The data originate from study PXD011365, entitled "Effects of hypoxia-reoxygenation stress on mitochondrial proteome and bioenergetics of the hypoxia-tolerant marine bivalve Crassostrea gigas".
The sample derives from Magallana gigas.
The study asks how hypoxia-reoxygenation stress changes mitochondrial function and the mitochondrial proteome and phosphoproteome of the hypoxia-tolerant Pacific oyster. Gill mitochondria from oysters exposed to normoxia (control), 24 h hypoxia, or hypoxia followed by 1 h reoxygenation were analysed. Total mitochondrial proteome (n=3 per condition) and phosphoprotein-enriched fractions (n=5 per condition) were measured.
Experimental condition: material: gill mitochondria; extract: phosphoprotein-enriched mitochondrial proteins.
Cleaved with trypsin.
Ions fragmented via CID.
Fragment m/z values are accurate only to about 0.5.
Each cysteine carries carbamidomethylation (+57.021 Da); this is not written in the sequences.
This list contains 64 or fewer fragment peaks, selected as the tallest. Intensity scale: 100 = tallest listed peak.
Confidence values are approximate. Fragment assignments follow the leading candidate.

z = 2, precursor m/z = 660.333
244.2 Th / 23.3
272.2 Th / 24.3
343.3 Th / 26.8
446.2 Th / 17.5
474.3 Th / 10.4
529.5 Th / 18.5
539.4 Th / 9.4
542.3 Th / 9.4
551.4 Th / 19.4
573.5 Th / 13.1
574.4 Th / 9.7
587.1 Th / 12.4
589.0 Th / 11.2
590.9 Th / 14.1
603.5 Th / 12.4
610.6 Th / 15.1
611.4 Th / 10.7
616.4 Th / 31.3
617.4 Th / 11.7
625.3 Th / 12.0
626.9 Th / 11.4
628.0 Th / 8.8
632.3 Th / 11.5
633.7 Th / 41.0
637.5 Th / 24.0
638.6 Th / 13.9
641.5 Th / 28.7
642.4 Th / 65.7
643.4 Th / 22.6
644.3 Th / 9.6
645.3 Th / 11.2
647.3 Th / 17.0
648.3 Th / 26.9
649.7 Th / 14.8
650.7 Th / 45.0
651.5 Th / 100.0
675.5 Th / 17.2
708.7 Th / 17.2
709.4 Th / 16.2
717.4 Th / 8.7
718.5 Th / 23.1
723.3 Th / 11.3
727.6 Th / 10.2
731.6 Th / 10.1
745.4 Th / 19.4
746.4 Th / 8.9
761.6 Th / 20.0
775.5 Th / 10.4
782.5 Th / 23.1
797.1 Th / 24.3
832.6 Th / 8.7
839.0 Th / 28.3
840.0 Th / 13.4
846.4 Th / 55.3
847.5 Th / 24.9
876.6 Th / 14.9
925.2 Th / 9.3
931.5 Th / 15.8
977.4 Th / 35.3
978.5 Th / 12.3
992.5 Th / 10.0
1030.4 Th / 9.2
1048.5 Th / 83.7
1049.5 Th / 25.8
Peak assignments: 446.2 -> y4, 616.4 -> y6 +GI, 745.4 -> y7 +E, 931.5 -> y8 +W, 542.3 -> y5-NH3, 651.5 -> p-H2O++, 617.4 -> y6 iso1, 746.4 -> y7 iso1
Peptide call: LSSTWEGIEAAR, strong
Modifications: none | Elemental formula: C57H90N16O20 | Calculated monoisotopic mass: 1318.6517 Da | Share of listed intensity explained: 16% | Bond coverage: 4 of 11 | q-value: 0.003 | Observed mass: 1318.651 Da